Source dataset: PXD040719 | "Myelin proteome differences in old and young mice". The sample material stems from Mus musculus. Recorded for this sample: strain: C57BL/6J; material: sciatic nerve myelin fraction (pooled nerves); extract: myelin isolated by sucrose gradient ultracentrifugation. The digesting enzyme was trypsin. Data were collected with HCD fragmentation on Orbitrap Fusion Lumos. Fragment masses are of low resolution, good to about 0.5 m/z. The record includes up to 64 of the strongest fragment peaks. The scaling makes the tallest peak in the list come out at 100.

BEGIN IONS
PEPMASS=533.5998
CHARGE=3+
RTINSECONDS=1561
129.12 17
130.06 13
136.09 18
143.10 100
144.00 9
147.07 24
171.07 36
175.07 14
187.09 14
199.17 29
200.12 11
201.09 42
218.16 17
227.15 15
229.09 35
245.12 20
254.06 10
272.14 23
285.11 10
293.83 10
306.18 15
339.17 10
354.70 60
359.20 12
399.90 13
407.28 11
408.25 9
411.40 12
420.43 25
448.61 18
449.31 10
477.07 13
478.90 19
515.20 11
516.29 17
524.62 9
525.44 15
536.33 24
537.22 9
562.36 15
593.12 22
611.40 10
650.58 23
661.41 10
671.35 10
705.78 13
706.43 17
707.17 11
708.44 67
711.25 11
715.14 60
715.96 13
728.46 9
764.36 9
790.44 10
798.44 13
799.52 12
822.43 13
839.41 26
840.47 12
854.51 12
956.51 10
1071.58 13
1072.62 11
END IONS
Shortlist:
1) AVEDIDGTHVCQLAK, probability 99%
Formula: C67H111N19O24S | Precursor error: +0.4 ppm | Bond coverage: 11 of 14 | Protein match: Integrin beta-4 (Itgb4, A2A863) | Position in protein: 415-429 | Observed mass: 1597.778 Da | Order not shown by the fragments: G7-T8, C11-L13
Peaks accounted for: 147.07: y1, 218.16: y2, 562.36: y5, 661.41: y6, 798.44: y7, 399.90: y7^2, 956.51: y9, 478.90: y9^2, 1071.58: y10, 536.33: y10^2, 593.12: y11^2, 650.58: y12^2, 715.14: y13^2, 764.36: y14^2, 171.07: b2, 129.12: y1-H2O, 201.09: y2-NH3, 143.10: a2, 272.14: a3